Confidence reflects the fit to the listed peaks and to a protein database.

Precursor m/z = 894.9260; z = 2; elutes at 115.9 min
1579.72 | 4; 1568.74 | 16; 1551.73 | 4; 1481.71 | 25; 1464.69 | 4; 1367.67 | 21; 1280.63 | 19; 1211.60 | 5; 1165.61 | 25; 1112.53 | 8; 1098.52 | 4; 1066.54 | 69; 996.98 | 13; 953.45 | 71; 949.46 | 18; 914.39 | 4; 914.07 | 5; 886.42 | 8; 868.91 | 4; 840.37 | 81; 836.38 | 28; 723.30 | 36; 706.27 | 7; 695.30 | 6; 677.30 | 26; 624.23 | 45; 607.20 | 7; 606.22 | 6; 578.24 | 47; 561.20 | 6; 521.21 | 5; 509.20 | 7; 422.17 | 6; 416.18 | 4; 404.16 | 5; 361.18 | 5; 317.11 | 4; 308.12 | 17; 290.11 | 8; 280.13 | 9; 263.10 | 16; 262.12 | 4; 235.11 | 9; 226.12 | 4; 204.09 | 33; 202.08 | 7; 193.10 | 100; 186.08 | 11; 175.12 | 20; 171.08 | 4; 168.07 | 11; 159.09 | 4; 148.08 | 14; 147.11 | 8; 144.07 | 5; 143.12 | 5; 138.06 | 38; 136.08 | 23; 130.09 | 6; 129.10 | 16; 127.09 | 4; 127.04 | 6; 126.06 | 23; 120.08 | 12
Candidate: (+57.02)-YSNSDVIIYVGC(+57.02)GER
Probability: 85%
Share of listed intensity explained: 74%; Cleavages seen: 13 of 14; Observed mass: 1787.837 Da; Order not shown by the fragments: G13-E14
Peak labels: 136.08 = imm(Y) | 175.12 = y1 | 193.10 = a1 | 202.08 = internal SN | 280.13 = a2 | 290.11 = b2-H2O | 308.12 = b2 | 317.11 = internal NSD | 361.18 = y3 | 404.16 = b3-H2O | 416.18 = internal NSDV | 422.17 = b3 | 509.20 = b4 | 521.21 = y4 | 561.20 = y5-NH3 | 578.24 = y5 | 606.22 = b5-H2O | 607.20 = b5-NH3 | 624.23 = b5 | 677.30 = y6 | 706.27 = b6-NH3 | 723.30 = b6 | 836.38 = b7 | 840.37 = y7 | 949.46 = b8 | 953.45 = y8 | 1066.54 = y9 | 1112.53 = b9 | 1165.61 = y10 | 1211.60 = b10 | 1280.63 = y11 | 1367.67 = y12 | 1464.69 = y13-NH3 | 1481.71 = y13 | 1568.74 = y14

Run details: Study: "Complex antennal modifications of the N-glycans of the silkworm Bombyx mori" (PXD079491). Taxon: Bombyx mori. Recorded for this sample: extract: HILIC glycopeptide enrichment, trypsin in-solution digest. Proteins were proteolysed with trypsin. Instrument: Q Exactive HF; fragmentation: HCD.